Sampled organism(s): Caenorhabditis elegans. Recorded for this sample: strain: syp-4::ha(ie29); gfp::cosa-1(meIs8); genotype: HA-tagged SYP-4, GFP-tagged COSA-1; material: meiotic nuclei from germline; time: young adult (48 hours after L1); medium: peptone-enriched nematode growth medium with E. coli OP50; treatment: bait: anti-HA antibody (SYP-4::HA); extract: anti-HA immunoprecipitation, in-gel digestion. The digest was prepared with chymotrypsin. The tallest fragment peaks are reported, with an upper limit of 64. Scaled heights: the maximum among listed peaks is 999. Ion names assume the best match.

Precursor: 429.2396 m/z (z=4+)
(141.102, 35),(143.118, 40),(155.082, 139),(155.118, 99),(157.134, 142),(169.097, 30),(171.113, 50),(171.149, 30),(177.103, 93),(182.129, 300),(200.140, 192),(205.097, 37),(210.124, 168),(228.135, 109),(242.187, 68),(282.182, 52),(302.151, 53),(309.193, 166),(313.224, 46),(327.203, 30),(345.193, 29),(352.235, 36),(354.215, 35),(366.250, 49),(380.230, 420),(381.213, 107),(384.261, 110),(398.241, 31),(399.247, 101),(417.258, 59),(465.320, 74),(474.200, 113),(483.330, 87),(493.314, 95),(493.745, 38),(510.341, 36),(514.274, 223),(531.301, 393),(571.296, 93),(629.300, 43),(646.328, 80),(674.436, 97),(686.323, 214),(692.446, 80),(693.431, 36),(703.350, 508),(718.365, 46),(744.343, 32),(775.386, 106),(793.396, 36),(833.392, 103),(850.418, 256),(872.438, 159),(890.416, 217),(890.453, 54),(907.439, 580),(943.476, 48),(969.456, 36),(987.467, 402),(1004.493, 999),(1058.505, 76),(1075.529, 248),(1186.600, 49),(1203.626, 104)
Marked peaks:
- y3, 417.258
- y4, 531.301
- y5, 646.328
- y6, 703.350
- y7, 850.418
- y8, 907.439
- y9, 1004.493
- y10, 1075.529
- y11, 1203.626
- b2, 228.135
- b3, 327.203
- b4, 398.241
- y3-H2O, 399.247
- y4-NH3, 514.274
- y5-NH3, 629.300
- y6-NH3, 686.323
- y7-NH3, 833.392
- y8-NH3, 890.416
- y9-NH3, 987.467
- y9-H2O 2+, 493.745
- y10-NH3, 1058.505
- y11-NH3, 1186.600
- b2-H2O, 210.124
- b3-H2O, 309.193
- b4-H2O, 380.230
- b4-NH3, 381.213
- b5-H2O, 493.314
- b7-H2O, 692.446
- b7-NH3, 693.431
- a2, 200.140
- AP-CO internal, 141.102
- VA-CO internal, 143.118
- PG internal, 155.082
- AP internal, 169.097
- VA internal, 171.113
- GF-CO internal, 177.103
- GF internal, 205.097
- IK internal, 242.187
- PGF internal, 302.151
- AIK internal, 313.224
- KAPG internal, 354.215
- AIKA internal, 384.261
- PGFGD internal, 474.200
Proposed sequence: QVVAIKAPGFGDNRKN (confidence 99%)
Elemental formula: C75H124N24O22
Backbone bonds with an ion: 12 of 15
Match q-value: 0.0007
Precursor neutral mass: 1712.929 Da
Residues the ladder does not order: Q1-V2, R14-N16